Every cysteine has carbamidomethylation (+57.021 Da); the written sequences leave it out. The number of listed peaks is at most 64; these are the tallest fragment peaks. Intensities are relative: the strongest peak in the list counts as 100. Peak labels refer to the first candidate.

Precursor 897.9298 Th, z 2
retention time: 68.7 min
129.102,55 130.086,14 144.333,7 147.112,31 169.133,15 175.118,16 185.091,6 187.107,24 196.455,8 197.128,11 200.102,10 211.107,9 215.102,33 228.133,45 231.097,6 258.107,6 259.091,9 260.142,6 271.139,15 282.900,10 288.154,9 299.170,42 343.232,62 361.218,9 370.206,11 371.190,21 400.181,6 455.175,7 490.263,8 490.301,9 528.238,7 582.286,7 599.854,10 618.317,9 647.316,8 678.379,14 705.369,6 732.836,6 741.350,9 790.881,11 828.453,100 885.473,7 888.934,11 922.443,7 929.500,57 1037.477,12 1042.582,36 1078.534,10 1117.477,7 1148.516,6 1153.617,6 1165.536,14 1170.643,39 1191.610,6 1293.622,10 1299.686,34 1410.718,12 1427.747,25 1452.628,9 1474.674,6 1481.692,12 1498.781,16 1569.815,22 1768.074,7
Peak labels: [(147.11, "y1+ +K"), (343.23, "y3+ +PV"), (490.30, "y4+ +F"), (678.38, "y6+ +TS"), (922.44, "y8+ +ED"), (1037.48, "y9+ +D"), (1165.54, "y10+ +Q"), (1293.62, "y11+ +K"), (647.32, "y11++"), (1481.69, "y13+ +GM"), (741.35, "y13++"), (790.88, "y14++ +V"), (215.10, "b2+ +DV"), (371.19, "b4+ +VG"), (1117.48, "b10+"), (1452.63, "b13+ +TSF"), (129.10, "y1-H2O+"), (130.09, "y1-NH3+"), (1148.52, "y10-NH3+"), (732.84, "y13-NH3++"), (187.11, "a2+"), (888.93, "precursor-H2O++")]
Best match: DVVGMKQDEDTSFPVK
Chance of being right: 99%
Other possibilities: none
Formula: C77H123N19O28S; Theoretical neutral mass: 1793.8506 Da; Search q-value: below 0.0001; Taxon: Sparus aurata; Residues the ladder does not order: D1-V2, E9-D10, T11-S12, P14-V15

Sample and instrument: Sample species: Sparus aurata. Experimental condition: material: skin mucus; treatment: hypoxia. Digestion: trypsin. Instrument = Q Exactive.